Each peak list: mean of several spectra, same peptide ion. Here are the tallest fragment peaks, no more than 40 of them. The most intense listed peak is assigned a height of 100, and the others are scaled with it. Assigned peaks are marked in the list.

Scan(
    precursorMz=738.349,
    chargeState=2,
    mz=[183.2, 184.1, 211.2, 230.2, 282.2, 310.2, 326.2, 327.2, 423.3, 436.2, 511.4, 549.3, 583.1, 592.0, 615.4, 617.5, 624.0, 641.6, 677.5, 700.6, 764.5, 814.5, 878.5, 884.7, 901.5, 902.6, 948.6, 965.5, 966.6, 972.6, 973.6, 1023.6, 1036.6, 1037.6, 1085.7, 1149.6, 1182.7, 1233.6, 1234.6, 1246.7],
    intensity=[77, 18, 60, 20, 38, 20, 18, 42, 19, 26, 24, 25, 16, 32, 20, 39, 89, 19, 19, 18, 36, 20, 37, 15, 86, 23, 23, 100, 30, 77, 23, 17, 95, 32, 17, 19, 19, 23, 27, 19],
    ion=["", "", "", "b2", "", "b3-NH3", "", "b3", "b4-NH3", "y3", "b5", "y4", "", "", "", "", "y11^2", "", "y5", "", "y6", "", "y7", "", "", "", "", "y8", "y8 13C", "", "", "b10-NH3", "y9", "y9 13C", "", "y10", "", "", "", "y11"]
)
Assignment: NDPLASNSQLNM[Oxidation]R
Reliability: very high, 99%
Elemental formula: C58H98N20O23S
Calculated mass: 1474.6834 Da
Intensity explained: 49%

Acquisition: The biological material was derived from Zea mays. Fragmentation was done with HCD. The fragment scans are low resolution (about ±0.5 m/z).